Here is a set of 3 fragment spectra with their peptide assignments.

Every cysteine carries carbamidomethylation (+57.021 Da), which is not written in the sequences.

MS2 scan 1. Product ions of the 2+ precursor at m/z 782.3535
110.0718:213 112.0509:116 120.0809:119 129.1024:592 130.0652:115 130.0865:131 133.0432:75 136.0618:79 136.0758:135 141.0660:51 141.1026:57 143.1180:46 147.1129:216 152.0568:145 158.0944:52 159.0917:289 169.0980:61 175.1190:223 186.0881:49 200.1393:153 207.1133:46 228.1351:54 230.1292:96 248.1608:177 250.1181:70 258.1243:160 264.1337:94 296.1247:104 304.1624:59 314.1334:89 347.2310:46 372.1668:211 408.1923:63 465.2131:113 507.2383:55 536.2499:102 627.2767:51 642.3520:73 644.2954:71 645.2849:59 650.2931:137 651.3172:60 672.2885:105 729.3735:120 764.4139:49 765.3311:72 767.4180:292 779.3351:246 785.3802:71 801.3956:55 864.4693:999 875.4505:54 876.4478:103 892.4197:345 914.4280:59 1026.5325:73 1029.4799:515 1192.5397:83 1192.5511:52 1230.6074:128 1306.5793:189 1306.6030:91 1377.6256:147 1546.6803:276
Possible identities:
1. WANYHLENAGCTK - 0.99
Error: -0.7 ppm
Backbone bonds with an ion: 12 of 12
Protein: Plastin-2 (Lcp1, Q61233)
Fragment assignments:
110.0718 213 Imm-H
112.0509 116 unknown
120.0809 119 unknown
129.1024 592 y1-H2O
130.0652 115 unknown
130.0865 131 y1-NH3
133.0432 75 Imm-C(cam)
136.0618 79 unknown
136.0758 135 Imm-Y
141.0660 51 unknown
141.1026 57 unknown
143.1180 46 unknown
147.1129 216 y1
152.0568 145 unknown
158.0944 52 internal AN-CO
159.0917 289 Imm-W
169.0980 61 unknown
175.1190 223 unknown
186.0881 49 internal AN
200.1393 153 unknown
207.1133 46 unknown
228.1351 54 unknown
230.1292 96 a2
248.1608 177 y2
250.1181 70 unknown
258.1243 160 b2
264.1337 94 unknown
296.1247 104 unknown
304.1624 59 unknown
314.1334 89 unknown
347.2310 46 unknown
372.1668 211 b3
408.1923 63 y3
465.2131 113 y4
507.2383 55 unknown
536.2499 102 y5
627.2767 51 unknown
642.3520 73 unknown
644.2954 71 a5
645.2849 59 y11-NH3^2
650.2931 137 y6
651.3172 60 unknown
672.2885 105 b5
729.3735 120 unknown
764.4139 49 unknown
765.3311 72 unknown
767.4180 292 unknown
779.3351 246 y7
785.3802 71 b6
801.3956 55 unknown
864.4693 999 unknown
875.4505 54 unknown
876.4478 103 unknown
892.4197 345 y8
914.4280 59 unknown
1026.5325 73 unknown
1029.4799 515 y9
1192.5397 83 y10
1192.5511 52 unknown
1230.6074 128 unknown
1306.5793 189 y11
1306.6030 91 unknown
1377.6256 147 y12
1546.6803 276 unknown

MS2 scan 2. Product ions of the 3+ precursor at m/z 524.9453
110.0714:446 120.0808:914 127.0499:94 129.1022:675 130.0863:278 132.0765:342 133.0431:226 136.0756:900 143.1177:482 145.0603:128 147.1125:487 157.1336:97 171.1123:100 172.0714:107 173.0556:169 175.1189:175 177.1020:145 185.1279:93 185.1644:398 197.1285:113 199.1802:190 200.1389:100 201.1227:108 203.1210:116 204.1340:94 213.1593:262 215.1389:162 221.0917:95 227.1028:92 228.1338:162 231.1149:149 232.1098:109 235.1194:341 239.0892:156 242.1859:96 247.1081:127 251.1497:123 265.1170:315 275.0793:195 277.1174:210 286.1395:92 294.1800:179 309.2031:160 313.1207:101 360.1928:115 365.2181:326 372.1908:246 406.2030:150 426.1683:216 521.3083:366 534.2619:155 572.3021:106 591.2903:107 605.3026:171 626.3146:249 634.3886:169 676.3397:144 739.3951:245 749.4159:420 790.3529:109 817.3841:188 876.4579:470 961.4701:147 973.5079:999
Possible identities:
1. NCVILPHIGSATYK - 0.90
Error: +0.7 ppm
Backbone bonds with an ion: 6 of 13
Protein: Glyoxylate reductase/hydroxypyruvate reductase (Grhpr, Q91Z53)
Fragment assignments:
110.0714 446 Imm-H
120.0808 914 unknown
127.0499 94 unknown
129.1022 675 y1-H2O
130.0863 278 y1-NH3
132.0765 342 unknown
133.0431 226 Imm-C(cam)
136.0756 900 Imm-Y
143.1177 482 unknown
145.0603 128 unknown
147.1125 487 y1
157.1336 97 unknown
171.1123 100 unknown
172.0714 107 unknown
173.0556 169 unknown
175.1189 175 unknown
177.1020 145 unknown
185.1279 93 unknown
185.1644 398 unknown
197.1285 113 unknown
199.1802 190 unknown
200.1389 100 unknown
201.1227 108 unknown
203.1210 116 unknown
204.1340 94 unknown
213.1593 262 unknown
215.1389 162 unknown
221.0917 95 unknown
227.1028 92 unknown
228.1338 162 unknown
231.1149 149 unknown
232.1098 109 unknown
235.1194 341 unknown
239.0892 156 unknown
242.1859 96 unknown
247.1081 127 unknown
251.1497 123 unknown
265.1170 315 unknown
275.0793 195 b2
277.1174 210 unknown
286.1395 92 unknown
294.1800 179 unknown
309.2031 160 unknown
313.1207 101 unknown
360.1928 115 unknown
365.2181 326 unknown
372.1908 246 unknown
406.2030 150 unknown
426.1683 216 unknown
521.3083 366 unknown
534.2619 155 unknown
572.3021 106 unknown
591.2903 107 unknown
605.3026 171 unknown
626.3146 249 y6
634.3886 169 unknown
676.3397 144 unknown
739.3951 245 y7
749.4159 420 unknown
790.3529 109 unknown
817.3841 188 unknown
876.4579 470 y8
961.4701 147 unknown
973.5079 999 y9

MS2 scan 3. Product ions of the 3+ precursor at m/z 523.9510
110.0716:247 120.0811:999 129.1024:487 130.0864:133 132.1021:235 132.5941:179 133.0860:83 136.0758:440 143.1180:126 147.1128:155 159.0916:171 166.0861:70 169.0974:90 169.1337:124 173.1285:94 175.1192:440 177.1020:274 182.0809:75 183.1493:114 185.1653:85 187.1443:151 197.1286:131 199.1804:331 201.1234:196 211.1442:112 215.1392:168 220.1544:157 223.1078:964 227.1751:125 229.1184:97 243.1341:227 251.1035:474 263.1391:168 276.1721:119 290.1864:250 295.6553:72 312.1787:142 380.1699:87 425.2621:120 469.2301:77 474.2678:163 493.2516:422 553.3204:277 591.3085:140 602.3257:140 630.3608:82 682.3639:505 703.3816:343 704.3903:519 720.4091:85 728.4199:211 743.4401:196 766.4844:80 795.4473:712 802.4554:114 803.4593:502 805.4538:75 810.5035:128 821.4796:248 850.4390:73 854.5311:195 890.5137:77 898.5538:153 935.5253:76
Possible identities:
1. VPPAINQFTQALDR - 0.90
Error: +0.1 ppm
Backbone bonds with an ion: 5 of 13
Fragment assignments:
110.0716 247 unknown
120.0811 999 Imm-F
129.1024 487 unknown
130.0864 133 unknown
132.1021 235 unknown
132.5941 179 unknown
133.0860 83 unknown
136.0758 440 unknown
143.1180 126 unknown
147.1128 155 unknown
159.0916 171 unknown
166.0861 70 unknown
169.0974 90 unknown
169.1337 124 a2
173.1285 94 unknown
175.1192 440 y1
177.1020 274 unknown
182.0809 75 unknown
183.1493 114 unknown
185.1653 85 unknown
187.1443 151 unknown
197.1286 131 b2
199.1804 331 unknown
201.1234 196 unknown
211.1442 112 unknown
215.1392 168 unknown
220.1544 157 unknown
223.1078 964 unknown
227.1751 125 unknown
229.1184 97 unknown
243.1341 227 unknown
251.1035 474 unknown
263.1391 168 unknown
276.1721 119 b3-H2O
290.1864 250 unknown
295.6553 72 unknown
312.1787 142 unknown
380.1699 87 unknown
425.2621 120 unknown
469.2301 77 unknown
474.2678 163 y4
493.2516 422 unknown
553.3204 277 unknown
591.3085 140 unknown
602.3257 140 y5
630.3608 82 unknown
682.3639 505 unknown
703.3816 343 unknown
704.3903 519 unknown
720.4091 85 b7
728.4199 211 unknown
743.4401 196 unknown
766.4844 80 unknown
795.4473 712 unknown
802.4554 114 unknown
803.4593 502 unknown
805.4538 75 unknown
810.5035 128 unknown
821.4796 248 unknown
850.4390 73 y7
854.5311 195 unknown
890.5137 77 unknown
898.5538 153 unknown
935.5253 76 unknown

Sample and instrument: The sample analysed here came from Mus musculus. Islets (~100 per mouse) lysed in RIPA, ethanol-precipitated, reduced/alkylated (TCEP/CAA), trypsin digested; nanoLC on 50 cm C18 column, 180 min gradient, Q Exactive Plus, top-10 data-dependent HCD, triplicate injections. Enzymatic digestion was performed using trypsin. Peaks come from MaxQuant's processed lists, in which most multiply charged fragments are given as 1+.